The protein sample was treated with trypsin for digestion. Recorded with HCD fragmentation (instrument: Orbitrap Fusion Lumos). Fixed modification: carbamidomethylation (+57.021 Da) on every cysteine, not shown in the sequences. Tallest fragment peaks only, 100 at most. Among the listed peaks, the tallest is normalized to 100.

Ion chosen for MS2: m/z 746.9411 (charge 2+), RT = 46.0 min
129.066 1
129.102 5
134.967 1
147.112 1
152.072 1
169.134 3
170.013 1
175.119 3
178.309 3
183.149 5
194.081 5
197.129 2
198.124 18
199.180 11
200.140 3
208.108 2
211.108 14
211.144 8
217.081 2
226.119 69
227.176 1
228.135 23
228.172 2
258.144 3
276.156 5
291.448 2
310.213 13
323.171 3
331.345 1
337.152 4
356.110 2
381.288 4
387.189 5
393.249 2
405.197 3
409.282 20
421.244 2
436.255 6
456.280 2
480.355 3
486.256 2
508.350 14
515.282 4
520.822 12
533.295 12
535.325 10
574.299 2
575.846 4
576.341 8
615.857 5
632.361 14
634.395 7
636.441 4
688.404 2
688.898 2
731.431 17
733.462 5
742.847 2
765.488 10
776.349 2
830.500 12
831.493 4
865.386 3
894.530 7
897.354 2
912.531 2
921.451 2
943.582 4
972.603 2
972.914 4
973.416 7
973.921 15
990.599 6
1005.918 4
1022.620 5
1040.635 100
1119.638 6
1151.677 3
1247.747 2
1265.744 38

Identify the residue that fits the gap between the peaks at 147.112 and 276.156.
Delta = 129.044; match: glutamate (E) (residue mass 129.043).

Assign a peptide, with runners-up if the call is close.
  VQPQPLVVVKEEK (firm)

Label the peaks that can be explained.
m/z 147.112: y1
m/z 276.156: y2
m/z 405.197: y3
m/z 533.295: y4
m/z 632.361: y5
m/z 731.431: y6
m/z 830.500: y7
m/z 943.582: y8
m/z 1040.635: y9
m/z 520.822: y9++
m/z 1265.744: y11
m/z 228.135: b2
m/z 129.102: y1-H2O
m/z 258.144: y2-H2O
m/z 387.189: y3-H2O
m/z 515.282: y4-H2O
m/z 1022.620: y9-H2O
m/z 1151.677: y10-NH3
m/z 575.846: y10-H2O++
m/z 576.341: y10-NH3++
m/z 1247.747: y11-H2O
m/z 688.404: y12-H2O++
m/z 688.898: y12-NH3++
m/z 211.108: b2-NH3
m/z 200.140: a2
m/z 183.149: internal-PL-CO
m/z 198.124: internal-QP-CO
m/z 211.144: internal-PL
m/z 226.119: internal-QP
m/z 228.172: internal-VK
m/z 310.213: internal-PLV
m/z 323.171: internal-PQP
m/z 409.282: internal-PLVV
m/z 436.255: internal-PQPL
m/z 456.280: internal-VVKE
m/z 486.256: internal-VKEE
m/z 508.350: internal-PLVVV
m/z 535.325: internal-PQPLV
m/z 634.395: internal-PQPLVV
m/z 636.441: internal-PLVVVK

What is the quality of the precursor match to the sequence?
theoretical_mz=746.9403; error=+1.0 ppm.

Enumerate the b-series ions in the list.
b2.

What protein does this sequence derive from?
Bromodomain-containing protein 4 (BRD4, O60885), residues 1102 to 1114.

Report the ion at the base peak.
m/z 1040.635 represents y9, namely the last 9 residues (PLVVVKEEK), charge 1+.